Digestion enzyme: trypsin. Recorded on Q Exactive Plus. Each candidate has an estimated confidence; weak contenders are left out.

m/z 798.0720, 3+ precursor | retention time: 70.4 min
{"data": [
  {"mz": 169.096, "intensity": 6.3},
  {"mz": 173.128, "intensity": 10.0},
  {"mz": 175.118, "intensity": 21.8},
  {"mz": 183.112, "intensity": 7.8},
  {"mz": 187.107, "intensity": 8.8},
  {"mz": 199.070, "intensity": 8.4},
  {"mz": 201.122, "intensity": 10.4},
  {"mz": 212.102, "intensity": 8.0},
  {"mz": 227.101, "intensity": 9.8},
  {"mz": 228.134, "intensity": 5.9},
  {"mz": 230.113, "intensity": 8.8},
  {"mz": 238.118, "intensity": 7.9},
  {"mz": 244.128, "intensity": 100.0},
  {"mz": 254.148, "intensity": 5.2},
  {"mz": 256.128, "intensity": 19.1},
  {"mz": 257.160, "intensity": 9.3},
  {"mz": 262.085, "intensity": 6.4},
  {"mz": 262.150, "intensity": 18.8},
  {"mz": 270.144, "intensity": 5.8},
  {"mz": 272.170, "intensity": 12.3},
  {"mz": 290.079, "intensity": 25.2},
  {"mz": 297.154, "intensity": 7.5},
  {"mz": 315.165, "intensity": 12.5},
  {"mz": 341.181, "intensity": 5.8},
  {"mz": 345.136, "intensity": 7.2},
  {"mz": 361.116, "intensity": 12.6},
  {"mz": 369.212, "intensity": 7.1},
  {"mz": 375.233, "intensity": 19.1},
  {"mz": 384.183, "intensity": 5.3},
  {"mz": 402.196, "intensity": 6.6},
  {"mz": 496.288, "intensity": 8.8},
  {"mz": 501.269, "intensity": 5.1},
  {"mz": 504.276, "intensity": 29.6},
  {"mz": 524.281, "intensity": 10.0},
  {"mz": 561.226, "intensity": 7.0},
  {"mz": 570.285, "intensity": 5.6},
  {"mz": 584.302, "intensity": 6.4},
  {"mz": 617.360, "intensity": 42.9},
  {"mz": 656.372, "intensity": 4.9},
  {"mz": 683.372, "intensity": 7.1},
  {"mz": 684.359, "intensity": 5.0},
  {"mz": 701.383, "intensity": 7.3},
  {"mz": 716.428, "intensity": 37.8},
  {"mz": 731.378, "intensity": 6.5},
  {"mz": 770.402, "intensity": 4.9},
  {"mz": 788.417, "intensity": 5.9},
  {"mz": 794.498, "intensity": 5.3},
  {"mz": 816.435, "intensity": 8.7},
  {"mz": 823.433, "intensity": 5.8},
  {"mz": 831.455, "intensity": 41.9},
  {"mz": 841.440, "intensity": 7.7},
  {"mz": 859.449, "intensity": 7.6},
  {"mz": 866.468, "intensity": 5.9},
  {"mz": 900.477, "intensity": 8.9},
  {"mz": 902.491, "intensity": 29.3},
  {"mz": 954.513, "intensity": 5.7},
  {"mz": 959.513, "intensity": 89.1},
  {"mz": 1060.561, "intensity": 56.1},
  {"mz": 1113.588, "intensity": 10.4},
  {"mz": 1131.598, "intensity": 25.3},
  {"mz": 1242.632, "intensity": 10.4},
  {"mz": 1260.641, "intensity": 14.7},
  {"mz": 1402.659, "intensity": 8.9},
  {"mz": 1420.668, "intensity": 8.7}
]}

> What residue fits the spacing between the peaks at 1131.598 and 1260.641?
The peaks are 129.043 apart, matching glutamate (E) with residue mass 129.043.

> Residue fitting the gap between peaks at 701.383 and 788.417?
The spacing comes out at 87.034. That corresponds to serine (S), residue mass 87.032.

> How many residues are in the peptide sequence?
It has 23 residues.

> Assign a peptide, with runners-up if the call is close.
1. VSSINSISALC(+57.02)EATGADVLEISR (high)

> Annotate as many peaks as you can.
y1 (175.118), y2 (262.150), y3 (375.233), y4 (504.276), y5 (617.360), y6 (716.428), y7 (831.455), y8 (902.491), y9 (959.513), y10 (1060.561), y11 (1131.598), y12 (1260.641), y13 (1420.668), b2 (187.107), b5 (501.269), b7 (701.383), b8 (788.417), b9 (859.449), y4-NH3++ (244.128), y11-H2O (1113.588), y12-H2O (1242.632), y13-H2O (1402.659), b2-H2O (169.096), b3-H2O (256.128), b4-H2O (369.212), b6-H2O (570.285), b7-H2O (683.372), b7-NH3 (684.359), b8-H2O (770.402), b9-H2O (841.440), int SI-CO (173.128), int SI-H2O (183.112), int SI (201.122), int ATG-H2O (212.102), int IN (228.134), int ATG (230.113), int C(+57.02)E-CO (262.085), int C(+57.02)E (290.079), int SIN-H2O (297.154), int SIN (315.165), int C(+57.02)EA (361.116), int SSIN (402.196)

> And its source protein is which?
UDP-glucose 6-dehydrogenase (PTTT1_LOCUS43523, A0A8J9SGH1), residues 201 to 223.

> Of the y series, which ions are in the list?
y1, y2, y3, y4, y5, y6, y7, y8, y9, y10, y11, y12 and y13.